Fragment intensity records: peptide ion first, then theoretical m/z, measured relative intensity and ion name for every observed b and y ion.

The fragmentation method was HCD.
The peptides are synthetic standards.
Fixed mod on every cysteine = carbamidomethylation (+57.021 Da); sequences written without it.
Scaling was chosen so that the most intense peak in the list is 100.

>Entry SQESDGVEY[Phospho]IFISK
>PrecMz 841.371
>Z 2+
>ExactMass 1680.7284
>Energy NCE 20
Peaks
1466.645 (41%) = y12
1448.598 (69%) = b12
1337.602 (100%) = y11
1250.570 (25%) = y10
1135.543 (39%) = y9
979.454 (71%) = y7
733.826 (85%) = y12 2+
703.289 (25%) = b7
547.199 (67%) = b5
494.297 (67%) = y4
345.140 (66%) = b3
234.145 (72%) = y2
216.098 (86%) = b2
147.113 (22%) = y1

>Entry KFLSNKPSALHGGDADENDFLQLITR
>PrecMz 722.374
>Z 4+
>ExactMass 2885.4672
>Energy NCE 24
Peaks
1249.617 (2%) = y23 2+
1193.077 (8%) = b22 2+
1129.048 (14%) = b21 2+
1119.616 (3%) = y9
1072.506 (43%) = b20 2+
1005.573 (8%) = y8
998.972 (81%) = b19 2+
941.458 (8%) = b18 2+
890.546 (20%) = y7
884.437 (24%) = b17 2+
871.110 (3%) = y24 3+
833.415 (10%) = y23 3+
819.915 (13%) = b16 2+
795.721 (20%) = b22 3+
775.378 (1%) = y13 2+
762.402 (6%) = b15 2+
753.034 (12%) = b21 3+
743.477 (62%) = y6
726.883 (3%) = b14 2+
715.340 (23%) = b20 3+
669.370 (1%) = b13 2+
666.317 (100%) = b19 3+
630.393 (96%) = y5
627.974 (14%) = b18 3+
612.348 (3%) = b11 2+
589.960 (8%) = b17 3+
560.311 (2%) = y9 2+
546.946 (6%) = b16 3+
502.335 (52%) = y4
445.777 (7%) = y7 2+
389.251 (41%) = y3
372.242 (9%) = y6 2+
315.700 (6%) = y5 2+
276.167 (30%) = y2
251.671 (2%) = y4 2+
175.119 (11%) = y1

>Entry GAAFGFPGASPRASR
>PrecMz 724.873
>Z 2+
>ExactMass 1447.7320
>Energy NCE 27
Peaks
1274.628 (11%) = b14
1102.575 (10%) = y11
898.485 (100%) = y9
660.844 (12%) = y13 2+
625.325 (24%) = y12 2+
551.791 (10%) = y11 2+
551.261 (40%) = b6
523.281 (46%) = y10 2+
449.746 (56%) = y9 2+
404.193 (27%) = b5
347.171 (6%) = b4
200.103 (10%) = b3
175.119 (12%) = y1

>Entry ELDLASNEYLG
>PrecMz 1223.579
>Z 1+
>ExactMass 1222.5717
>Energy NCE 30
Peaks
1035.463 (15%) = b9
872.400 (61%) = b8
753.341 (3%) = y7
743.357 (16%) = b7
629.314 (18%) = b6
542.282 (48%) = b5
471.245 (37%) = b4
358.161 (100%) = b3
352.187 (11%) = y3
243.134 (14%) = b2
189.123 (3%) = y2

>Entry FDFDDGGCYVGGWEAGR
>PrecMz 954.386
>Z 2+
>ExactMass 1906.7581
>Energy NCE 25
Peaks
1645.670 (1%) = y15
1605.595 (3%) = b14
1498.602 (16%) = y14
1476.552 (3%) = b13
1383.575 (19%) = y13
1268.548 (30%) = y12
1233.452 (1%) = b11
1211.526 (18%) = y11
1176.430 (11%) = b10
1154.505 (17%) = y10
1077.362 (7%) = b9
994.474 (29%) = y9
914.299 (9%) = b8
880.852 (1%) = y16 2+
831.411 (32%) = y8
823.339 (15%) = y15 2+
754.268 (4%) = b7
732.342 (100%) = y7
697.246 (2%) = b6
675.321 (17%) = y6
640.225 (8%) = b5
618.299 (9%) = y5
525.198 (8%) = b4
432.220 (19%) = y4
410.171 (4%) = b3
303.178 (19%) = y3
263.103 (19%) = b2
232.140 (16%) = y2
175.119 (3%) = y1

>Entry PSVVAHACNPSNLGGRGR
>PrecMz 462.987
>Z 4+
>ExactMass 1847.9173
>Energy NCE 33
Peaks
913.496 (3%) = y9
816.443 (1%) = y8
783.389 (26%) = y15 2+
733.855 (56%) = y14 2+
729.411 (3%) = y7
698.337 (52%) = y13 2+
629.807 (100%) = y12 2+
615.369 (2%) = y6
594.289 (60%) = y11 2+
591.325 (3%) = b6
584.629 (49%) = y17 3+
555.618 (21%) = y16 3+
522.595 (28%) = y15 3+
517.248 (3%) = b10 2+
514.273 (21%) = y10 2+
502.284 (6%) = y5
489.573 (25%) = y14 3+
468.721 (2%) = b9 2+
465.893 (52%) = y13 3+
457.252 (42%) = y9 2+
454.266 (7%) = b5
411.700 (1%) = b8 2+
408.725 (6%) = y8 2+
383.229 (4%) = b4
365.209 (2%) = y7 2+
331.685 (3%) = b7 2+
305.170 (2%) = y9 3+
296.166 (17%) = b6 2+
284.160 (6%) = b3
232.140 (3%) = y2
185.092 (17%) = b2
175.119 (9%) = y1
130.085 (7%) = y3 3+